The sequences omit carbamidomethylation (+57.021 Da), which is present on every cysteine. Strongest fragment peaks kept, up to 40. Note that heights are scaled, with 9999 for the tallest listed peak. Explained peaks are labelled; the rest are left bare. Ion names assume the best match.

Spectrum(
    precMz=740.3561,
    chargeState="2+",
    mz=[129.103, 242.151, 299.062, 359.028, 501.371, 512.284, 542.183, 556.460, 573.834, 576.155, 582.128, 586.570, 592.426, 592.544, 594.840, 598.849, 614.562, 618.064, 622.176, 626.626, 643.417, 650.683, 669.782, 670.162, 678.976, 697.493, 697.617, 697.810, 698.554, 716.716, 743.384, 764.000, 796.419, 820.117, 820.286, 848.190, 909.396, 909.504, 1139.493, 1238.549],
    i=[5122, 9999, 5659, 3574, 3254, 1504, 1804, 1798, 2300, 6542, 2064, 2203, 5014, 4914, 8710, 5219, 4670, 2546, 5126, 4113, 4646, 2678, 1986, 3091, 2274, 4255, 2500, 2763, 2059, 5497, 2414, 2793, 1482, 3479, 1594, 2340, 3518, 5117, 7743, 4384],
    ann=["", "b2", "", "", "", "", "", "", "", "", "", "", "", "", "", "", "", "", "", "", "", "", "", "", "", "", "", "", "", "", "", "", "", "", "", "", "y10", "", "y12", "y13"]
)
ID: LQVTESSGANSGSSR
Confidence: 0.60

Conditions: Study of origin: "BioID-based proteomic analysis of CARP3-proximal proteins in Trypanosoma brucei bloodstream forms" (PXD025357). The analysed material came from Trypanosoma brucei. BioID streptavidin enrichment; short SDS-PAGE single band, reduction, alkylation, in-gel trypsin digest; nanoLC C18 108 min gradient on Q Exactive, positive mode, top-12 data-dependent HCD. The sample: material: cells; time: bloodstream form. The proteins underwent trypsin digestion. These spectra were measured on Q Exactive. Charge deconvolution was applied to those fragments whose charge was readable.